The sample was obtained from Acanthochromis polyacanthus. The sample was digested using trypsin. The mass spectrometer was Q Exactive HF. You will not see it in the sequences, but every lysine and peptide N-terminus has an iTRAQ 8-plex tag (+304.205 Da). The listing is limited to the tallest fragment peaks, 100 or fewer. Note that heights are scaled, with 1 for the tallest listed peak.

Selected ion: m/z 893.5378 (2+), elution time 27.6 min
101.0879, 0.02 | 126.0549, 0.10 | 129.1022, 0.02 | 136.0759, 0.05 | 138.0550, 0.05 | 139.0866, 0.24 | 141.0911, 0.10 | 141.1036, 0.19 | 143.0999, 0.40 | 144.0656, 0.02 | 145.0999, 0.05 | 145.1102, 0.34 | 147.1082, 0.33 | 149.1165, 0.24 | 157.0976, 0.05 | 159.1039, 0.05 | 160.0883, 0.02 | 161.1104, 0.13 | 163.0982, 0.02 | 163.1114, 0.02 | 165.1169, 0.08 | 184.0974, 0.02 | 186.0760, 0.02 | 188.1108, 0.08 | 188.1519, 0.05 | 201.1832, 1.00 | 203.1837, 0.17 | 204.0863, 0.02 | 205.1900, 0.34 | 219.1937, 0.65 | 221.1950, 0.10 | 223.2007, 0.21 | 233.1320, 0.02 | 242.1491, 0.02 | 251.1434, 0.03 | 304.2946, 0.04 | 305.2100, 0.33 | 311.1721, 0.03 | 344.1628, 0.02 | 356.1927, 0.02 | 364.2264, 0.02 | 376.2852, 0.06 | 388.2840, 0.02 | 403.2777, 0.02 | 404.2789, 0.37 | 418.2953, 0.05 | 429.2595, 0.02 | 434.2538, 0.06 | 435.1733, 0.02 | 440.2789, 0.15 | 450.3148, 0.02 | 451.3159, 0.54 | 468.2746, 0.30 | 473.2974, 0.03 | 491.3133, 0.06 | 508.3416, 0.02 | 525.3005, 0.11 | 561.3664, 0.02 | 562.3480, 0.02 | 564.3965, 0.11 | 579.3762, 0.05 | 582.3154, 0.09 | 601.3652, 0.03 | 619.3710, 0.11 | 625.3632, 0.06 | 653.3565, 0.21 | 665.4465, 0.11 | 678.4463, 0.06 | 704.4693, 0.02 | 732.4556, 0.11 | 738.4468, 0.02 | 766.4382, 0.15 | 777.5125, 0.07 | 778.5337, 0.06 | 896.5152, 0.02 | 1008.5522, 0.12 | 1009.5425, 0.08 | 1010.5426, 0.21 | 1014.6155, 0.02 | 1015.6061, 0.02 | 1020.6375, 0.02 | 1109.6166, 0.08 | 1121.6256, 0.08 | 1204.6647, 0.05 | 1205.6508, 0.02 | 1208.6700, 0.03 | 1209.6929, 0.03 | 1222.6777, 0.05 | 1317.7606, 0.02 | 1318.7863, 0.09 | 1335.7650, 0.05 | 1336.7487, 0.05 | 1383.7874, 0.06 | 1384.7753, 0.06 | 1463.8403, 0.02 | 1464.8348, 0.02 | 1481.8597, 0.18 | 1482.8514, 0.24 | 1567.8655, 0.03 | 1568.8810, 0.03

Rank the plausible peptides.
* YGGALQNLTLK [99%]

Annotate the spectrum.
imm Y = 136.08, internal GAL = 242.15, whole tag = 305.21, internal LQN = 356.19, a1 = 440.28, y1 = 451.32, b1 = 468.27, b2 = 525.30, y2 = 564.40, b3 = 582.32, a4 = 625.36, b4 = 653.36, y3 = 665.45, a5 = 738.45, b5 = 766.44, y4 = 778.53, b7 = 1008.55, y6 = 1020.64, b8 = 1121.63, b9-H2O = 1204.66, b9-NH3 = 1205.65, b9 = 1222.68, b10-H2O = 1317.76, y10 = 1318.79, b10 = 1335.77